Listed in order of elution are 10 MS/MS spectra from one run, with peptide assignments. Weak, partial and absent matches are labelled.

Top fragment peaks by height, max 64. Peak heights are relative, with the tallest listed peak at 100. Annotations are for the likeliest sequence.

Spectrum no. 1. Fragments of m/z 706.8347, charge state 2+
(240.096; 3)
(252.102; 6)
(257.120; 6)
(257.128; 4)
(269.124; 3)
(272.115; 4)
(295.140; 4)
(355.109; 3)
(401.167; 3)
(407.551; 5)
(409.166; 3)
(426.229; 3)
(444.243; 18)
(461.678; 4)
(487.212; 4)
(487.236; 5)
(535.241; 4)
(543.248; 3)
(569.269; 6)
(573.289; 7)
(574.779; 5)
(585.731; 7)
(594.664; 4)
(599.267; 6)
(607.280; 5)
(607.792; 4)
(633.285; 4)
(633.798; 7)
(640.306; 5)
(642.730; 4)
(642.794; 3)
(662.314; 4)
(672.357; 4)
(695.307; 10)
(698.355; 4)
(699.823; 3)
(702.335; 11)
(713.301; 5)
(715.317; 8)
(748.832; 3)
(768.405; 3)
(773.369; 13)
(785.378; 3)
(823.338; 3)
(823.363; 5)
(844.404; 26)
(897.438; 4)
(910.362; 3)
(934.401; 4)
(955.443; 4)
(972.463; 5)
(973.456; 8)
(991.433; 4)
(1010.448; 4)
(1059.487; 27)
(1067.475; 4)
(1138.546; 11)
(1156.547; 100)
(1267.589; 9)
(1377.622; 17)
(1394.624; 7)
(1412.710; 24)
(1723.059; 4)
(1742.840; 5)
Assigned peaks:
ion	m/z
y11	1156.547
y10	1059.487
y8	844.404
y4	444.243
y7	773.369
y11-18	1138.546
y6	702.335
y12-17	1267.589
y12-18^2	633.798
y5	573.289
b5	569.269
y9	972.463
b6	640.306
b8-17	823.363
y9-17	955.443
b2	257.128
int. AAEE	401.167
b2-17	240.096
y4-18	426.229
Assignment: [Carbamidomethyl]-AQPSQAAEEPAEK
Probability: 70%
Runners-up: something unlisted (confidence 30%)

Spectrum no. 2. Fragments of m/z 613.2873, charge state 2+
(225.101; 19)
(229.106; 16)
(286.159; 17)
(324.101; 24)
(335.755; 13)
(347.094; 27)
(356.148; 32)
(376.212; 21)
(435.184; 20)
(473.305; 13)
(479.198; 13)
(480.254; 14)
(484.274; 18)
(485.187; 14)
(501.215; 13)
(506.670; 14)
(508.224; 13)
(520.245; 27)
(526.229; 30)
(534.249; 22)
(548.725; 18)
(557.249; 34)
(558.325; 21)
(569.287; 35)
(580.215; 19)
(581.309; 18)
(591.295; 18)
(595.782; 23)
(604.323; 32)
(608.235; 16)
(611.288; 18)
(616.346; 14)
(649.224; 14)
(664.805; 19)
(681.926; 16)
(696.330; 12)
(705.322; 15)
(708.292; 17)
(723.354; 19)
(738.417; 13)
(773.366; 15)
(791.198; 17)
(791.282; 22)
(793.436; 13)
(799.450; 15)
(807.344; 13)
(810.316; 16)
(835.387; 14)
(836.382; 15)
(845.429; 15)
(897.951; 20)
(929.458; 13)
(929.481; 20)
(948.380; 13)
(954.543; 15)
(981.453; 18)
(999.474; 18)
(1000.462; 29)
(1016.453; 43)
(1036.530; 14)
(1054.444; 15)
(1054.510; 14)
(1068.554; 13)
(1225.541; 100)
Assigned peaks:
ion	m/z
b3	356.148
y4	376.212
y9	999.474
y9-18	981.453
y6-17	611.288
b4	485.187
Assignment: PEEEIDHTGAK
Probability: 50%
Runners-up: something unlisted (confidence 50%)

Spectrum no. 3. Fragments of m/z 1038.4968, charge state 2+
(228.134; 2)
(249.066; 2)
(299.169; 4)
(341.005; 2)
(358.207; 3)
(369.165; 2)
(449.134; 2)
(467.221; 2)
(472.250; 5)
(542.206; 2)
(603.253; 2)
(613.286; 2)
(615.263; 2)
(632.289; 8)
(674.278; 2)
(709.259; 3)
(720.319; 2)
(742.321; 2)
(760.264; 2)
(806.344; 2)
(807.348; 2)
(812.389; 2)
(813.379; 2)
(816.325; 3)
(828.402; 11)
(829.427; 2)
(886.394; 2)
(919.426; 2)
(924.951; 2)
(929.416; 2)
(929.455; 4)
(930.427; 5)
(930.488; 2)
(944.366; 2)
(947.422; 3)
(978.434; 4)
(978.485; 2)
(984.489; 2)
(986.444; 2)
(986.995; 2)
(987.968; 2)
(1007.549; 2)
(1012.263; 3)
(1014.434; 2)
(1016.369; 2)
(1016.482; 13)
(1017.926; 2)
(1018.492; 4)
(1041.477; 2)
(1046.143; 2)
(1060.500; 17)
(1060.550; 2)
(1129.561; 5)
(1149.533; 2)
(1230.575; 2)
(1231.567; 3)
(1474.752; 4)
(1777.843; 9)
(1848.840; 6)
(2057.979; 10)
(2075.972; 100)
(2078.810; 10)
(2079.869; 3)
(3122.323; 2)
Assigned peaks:
ion	m/z
precursor	2075.972
b11	1060.500
y9	1016.482
y7	828.402
y17	1777.843
y5	632.289
y18	1848.840
y4	472.250
y10	1129.561
y8	929.455
b3	299.169
b10	947.422
y3	358.207
b9-18	816.325
a10	919.426
b10-18	929.416
b6	603.253
b2	228.134
y5-17	615.263
b13-18	1230.575
Assignment: [Carbamidomethyl]-GLASGC[Carbamidomethyl]SGSLLSTPVC[Carbamidomethyl]NPNK
Probability: 70%
Runners-up: something unlisted (confidence 30%)

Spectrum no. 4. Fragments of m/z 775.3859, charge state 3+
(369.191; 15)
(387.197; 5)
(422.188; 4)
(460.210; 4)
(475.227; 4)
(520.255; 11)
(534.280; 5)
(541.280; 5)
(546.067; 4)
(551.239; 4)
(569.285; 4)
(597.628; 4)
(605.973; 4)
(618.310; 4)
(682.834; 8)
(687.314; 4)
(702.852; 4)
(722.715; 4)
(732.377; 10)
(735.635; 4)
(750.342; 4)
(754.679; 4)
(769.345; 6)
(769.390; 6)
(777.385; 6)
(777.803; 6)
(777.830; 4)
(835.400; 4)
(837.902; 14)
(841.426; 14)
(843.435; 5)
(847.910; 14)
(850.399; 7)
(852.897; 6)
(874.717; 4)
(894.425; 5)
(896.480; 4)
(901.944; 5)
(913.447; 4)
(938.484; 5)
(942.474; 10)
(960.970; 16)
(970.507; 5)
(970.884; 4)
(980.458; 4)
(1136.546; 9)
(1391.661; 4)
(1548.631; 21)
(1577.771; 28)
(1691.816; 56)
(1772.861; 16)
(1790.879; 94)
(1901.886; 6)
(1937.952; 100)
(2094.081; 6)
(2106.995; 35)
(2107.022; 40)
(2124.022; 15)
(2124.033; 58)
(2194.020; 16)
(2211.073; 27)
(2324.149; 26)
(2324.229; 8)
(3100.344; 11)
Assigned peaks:
ion	m/z
y16	1937.952
y15	1790.879
y17	2124.033
y14	1691.816
y17-17	2107.022
y13	1577.771
y18	2211.073
precursor	2324.149
y16-17^2	960.970
y18-17	2194.020
y15-18	1772.861
b3-18	369.191
y14-17^2	837.902
y7	841.426
int. SWFV	520.255
y8	942.474
y12^2	732.377
y9	1136.546
y11^2	682.834
precursor-18^3	769.390
b3	387.197
y4	541.280
b4	534.280
y10^2	618.310
int. FVNN	475.227
Assignment: ISWFVNNVEVH[Carbamidomethyl]TAQTQTHR
Probability: 75%
Runners-up: something unlisted (confidence 25%)

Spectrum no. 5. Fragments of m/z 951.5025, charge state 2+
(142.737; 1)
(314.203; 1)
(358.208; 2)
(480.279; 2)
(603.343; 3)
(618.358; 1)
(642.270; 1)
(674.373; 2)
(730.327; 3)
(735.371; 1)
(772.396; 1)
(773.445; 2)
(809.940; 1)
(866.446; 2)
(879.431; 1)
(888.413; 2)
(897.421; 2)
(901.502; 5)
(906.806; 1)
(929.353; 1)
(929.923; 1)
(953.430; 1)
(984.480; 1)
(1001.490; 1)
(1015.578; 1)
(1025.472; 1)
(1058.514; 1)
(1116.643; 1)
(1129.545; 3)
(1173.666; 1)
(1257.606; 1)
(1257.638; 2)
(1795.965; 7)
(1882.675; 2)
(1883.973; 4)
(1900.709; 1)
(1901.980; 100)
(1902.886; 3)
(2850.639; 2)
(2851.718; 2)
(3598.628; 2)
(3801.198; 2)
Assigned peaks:
ion	m/z
precursor	1901.980
y11	901.502
b8	730.327
y7	603.343
b13	1129.545
y20^2	866.446
y8	674.373
y9	773.445
b10	888.413
b11	1001.490
b11-17	984.480
b7-17	642.270
y17-17^2	735.371
b12	1058.514
Assignment: LGASSENAGTLGAVAGSAAGLK
Probability: 90%
Monoisotopic mass: 1900.9854 Da; Precursor mass error: +2.6 ppm; Matched intensity: 72%; Protein: Multifunctional protein CAD (Cad, B2RQC6); Protein positions: 1535-1556

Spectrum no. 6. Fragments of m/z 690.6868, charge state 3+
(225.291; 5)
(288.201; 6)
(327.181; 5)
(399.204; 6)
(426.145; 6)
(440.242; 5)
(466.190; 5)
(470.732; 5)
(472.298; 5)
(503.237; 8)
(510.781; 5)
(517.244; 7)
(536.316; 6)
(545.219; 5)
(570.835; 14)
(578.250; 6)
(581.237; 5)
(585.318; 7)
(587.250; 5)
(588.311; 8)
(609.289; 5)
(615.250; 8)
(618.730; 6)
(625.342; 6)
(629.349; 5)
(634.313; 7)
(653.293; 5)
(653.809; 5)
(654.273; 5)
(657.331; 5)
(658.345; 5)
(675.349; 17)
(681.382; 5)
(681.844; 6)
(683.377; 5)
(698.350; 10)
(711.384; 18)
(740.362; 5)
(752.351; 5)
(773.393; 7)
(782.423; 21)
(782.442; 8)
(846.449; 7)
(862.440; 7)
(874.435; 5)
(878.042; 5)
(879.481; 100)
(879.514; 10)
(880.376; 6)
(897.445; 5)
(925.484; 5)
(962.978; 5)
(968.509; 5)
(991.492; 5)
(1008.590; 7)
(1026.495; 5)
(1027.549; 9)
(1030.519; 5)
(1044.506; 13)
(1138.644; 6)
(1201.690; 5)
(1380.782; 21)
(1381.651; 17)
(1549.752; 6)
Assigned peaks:
ion	m/z
y8	879.481
y7	782.423
y6	711.384
b6	675.349
b10	1044.506
y13^2	698.350
b5	588.311
y8-17	862.440
y2	288.201
b10-18	1026.495
y8^2	440.242
b6-18	657.331
Assignment: [Carbamidomethyl]-VGLNFSPGQSFPASQAHLR
Probability: 35%
Runners-up: something unlisted (confidence 65%)

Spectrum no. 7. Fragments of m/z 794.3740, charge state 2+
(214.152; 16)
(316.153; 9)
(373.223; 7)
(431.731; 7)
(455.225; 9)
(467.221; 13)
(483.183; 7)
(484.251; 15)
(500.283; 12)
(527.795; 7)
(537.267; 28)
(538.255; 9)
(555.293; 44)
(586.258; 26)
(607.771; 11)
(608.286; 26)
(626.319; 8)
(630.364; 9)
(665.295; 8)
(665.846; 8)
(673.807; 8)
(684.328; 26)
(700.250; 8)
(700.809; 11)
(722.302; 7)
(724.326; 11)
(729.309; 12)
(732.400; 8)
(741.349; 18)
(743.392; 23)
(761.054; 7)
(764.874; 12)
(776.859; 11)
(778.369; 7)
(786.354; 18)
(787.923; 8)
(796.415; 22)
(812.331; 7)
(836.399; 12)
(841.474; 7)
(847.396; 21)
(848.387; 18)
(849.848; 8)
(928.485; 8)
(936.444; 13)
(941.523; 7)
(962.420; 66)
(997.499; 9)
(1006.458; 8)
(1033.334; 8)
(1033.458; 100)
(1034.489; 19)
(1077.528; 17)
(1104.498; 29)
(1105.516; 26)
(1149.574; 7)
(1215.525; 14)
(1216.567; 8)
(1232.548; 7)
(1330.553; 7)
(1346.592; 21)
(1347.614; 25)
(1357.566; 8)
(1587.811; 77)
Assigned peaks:
ion	m/z
y9	1033.458
y8	962.420
b5	555.293
y10	1104.498
y5	537.267
y6	684.328
y12	1346.592
y7	847.396
b7	741.349
a2	214.152
b4	484.251
y11-17	1215.525
b4-17	467.221
y11-18^2	607.771
y13-17^2	700.809
b7-17	724.326
b5-17	538.255
y12-17^2	665.295
y12^2	673.807
b6	626.319
y11	1232.548
int. DYFG	483.183
Assignment: [Carbamidomethyl]-LANQAADYFGDAFK
Probability: 65%
Runners-up: something unlisted (confidence 35%)

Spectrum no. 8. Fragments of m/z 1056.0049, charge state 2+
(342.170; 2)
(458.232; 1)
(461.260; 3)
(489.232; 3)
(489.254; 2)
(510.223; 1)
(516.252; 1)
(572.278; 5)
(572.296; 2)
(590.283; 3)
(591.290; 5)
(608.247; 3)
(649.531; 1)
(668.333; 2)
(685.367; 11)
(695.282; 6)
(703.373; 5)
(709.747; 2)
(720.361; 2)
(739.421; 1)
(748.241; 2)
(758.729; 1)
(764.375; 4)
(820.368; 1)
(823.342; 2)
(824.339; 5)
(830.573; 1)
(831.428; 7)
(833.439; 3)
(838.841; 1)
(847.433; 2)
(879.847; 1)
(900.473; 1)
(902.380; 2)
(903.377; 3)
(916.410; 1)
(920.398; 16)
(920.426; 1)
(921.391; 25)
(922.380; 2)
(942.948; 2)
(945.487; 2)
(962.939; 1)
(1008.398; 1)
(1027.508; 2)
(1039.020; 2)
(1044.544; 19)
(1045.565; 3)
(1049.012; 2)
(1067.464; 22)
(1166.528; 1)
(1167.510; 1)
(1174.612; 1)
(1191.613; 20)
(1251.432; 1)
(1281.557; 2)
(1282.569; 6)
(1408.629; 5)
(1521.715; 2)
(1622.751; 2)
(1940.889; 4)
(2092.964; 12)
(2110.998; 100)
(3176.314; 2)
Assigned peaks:
ion	m/z
precursor	2110.998
y10	1067.464
b10	1191.613
b9	1044.544
y9	920.398
b6-18	685.367
b7	831.428
y7	695.282
b6	703.373
b5-18	572.278
y13	1408.629
y18	1940.889
b5	590.283
y9-17	903.377
y6	608.247
b9-17	1027.508
b8	945.487
y9-18	902.380
y15	1622.751
b3	342.170
y8	823.342
y14	1521.715
b4	489.254
y11	1166.528
Assignment: [Carbamidomethyl]-IGNFTIQNVFPQSDGDSSK
Probability: 70%
Runners-up: something unlisted (confidence 30%)

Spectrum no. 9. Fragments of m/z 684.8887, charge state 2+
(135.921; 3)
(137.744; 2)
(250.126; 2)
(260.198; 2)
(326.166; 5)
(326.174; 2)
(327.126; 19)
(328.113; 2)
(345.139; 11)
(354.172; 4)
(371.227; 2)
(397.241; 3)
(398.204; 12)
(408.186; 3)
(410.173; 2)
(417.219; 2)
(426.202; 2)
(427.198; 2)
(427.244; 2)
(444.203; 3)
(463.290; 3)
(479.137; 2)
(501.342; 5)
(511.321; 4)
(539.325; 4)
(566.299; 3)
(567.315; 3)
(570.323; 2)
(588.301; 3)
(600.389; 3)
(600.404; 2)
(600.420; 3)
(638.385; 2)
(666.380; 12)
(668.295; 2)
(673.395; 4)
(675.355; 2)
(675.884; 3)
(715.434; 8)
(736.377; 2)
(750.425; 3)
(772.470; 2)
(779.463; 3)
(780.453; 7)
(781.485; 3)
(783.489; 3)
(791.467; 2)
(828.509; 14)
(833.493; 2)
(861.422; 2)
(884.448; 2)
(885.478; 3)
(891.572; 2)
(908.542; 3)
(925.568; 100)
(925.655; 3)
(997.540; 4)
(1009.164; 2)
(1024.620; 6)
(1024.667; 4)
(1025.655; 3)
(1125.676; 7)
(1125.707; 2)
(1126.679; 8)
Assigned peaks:
ion	m/z
y8	925.568
b3-18	327.126
y7	828.509
int. PLDVLQ	666.380
b3	345.139
y10 13C	1126.679
y6	715.434
y10	1125.676
y9	1024.620
y4	501.342
precursor-18^2	675.884
y8-17	908.542
y8^2	463.290
b4	444.203
y2	260.198
y3-17	371.227
b4-18	426.202
y5	600.404
Assignment: [Carbamidomethyl]-GETVPLDVLQIK
Probability: 70%
Runners-up: something unlisted (confidence 30%)

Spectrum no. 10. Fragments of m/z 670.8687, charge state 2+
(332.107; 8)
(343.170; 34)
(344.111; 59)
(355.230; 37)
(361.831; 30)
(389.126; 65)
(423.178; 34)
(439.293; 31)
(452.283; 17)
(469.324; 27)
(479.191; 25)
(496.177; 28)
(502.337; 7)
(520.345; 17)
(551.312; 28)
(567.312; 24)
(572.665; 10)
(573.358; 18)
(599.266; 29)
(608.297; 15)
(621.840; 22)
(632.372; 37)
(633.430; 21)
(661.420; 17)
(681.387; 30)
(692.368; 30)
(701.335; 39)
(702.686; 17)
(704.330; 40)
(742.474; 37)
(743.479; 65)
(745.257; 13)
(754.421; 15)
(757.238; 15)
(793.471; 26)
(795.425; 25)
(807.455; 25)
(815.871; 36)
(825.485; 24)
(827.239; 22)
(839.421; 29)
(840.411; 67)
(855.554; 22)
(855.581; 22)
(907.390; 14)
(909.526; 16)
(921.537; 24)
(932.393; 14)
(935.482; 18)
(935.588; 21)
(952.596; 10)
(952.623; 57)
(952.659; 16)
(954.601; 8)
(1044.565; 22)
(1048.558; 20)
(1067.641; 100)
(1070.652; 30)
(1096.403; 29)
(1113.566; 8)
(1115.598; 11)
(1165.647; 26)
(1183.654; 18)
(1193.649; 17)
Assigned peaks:
ion	m/z
y9	1067.641
b7	840.411
b3	389.126
y8	952.623
int. LLQ	355.230
y6	742.474
b5	599.266
y10-17	1165.647
y7	855.554
y8-17	935.588
b9-18	1048.558
b8-18	935.482
int. PLLQ	452.283
Assignment: [Carbamidomethyl]-TDDPLLQLLQK
Probability: 55%
Runners-up: something unlisted (confidence 45%)

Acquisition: The sample was sourced from Mus musculus. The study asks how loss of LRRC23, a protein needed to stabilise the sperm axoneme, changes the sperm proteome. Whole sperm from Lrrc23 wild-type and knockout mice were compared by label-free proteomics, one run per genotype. Sperm lysed in 6 M urea, methanol-chloroform precipitation, Rapigest, DTT reduction, iodoacetamide alkylation, in-solution trypsin digestion, C18 tip cleanup; nanoLC C18 18-min gradient on timsTOF Pro, positive mode. Recorded for this sample: material: sperm; genotype: wild type; extract: urea lysate, trypsin digest. The peptides come from proteins digested with trypsin. Instrument for these spectra: timsTOF Pro.